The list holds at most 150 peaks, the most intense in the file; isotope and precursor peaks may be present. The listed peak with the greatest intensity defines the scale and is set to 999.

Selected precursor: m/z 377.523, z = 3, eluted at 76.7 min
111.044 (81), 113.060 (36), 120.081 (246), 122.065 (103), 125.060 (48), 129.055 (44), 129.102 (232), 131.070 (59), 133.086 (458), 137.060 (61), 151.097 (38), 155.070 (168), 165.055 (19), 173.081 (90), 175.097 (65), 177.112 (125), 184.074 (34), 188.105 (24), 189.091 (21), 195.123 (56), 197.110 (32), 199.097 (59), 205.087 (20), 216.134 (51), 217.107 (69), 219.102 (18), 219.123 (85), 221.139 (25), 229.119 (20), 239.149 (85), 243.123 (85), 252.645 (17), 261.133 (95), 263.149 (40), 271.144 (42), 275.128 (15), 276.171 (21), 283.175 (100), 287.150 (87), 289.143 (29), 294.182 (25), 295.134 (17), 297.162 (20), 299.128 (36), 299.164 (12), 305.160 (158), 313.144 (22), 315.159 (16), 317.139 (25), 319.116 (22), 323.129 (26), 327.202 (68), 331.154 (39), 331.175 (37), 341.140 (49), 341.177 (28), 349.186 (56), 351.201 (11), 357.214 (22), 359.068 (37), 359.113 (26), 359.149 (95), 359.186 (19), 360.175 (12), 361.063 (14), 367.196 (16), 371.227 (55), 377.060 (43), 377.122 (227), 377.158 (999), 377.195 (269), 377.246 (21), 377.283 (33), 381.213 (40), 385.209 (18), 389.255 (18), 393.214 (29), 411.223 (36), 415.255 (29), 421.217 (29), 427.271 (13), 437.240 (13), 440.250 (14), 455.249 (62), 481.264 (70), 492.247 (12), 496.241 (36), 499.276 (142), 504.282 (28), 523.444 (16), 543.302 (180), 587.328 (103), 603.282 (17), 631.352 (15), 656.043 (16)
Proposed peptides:
1. FKIDMDSKF 0.90
Modifications: none | Elemental formula: C52H79N11O15S | Explained intensity: 7% | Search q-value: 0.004 | Species: Homo sapiens | Stretches of unproven order: K8-F9
Peak identities: y2 at 294.182 | y3 at 381.213 | y4 at 496.241 | y8^2 at 492.247 | b2 at 276.171 | b3 at 389.255 | b4 at 504.282 | b4^2 at 252.645 | F immonium at 120.081

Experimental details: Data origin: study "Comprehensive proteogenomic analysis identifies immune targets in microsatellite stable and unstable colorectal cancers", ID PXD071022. The sample comes from Homo sapiens. Sample conditions: material: primary tumor tissue (colon); clinical group: colorectal adenocarcinoma; extract: HLA class I peptides (W6/32 immunoprecipitation). The peptides under study were measured in the absence of a protease digestion step. Data were collected on Orbitrap Ascend.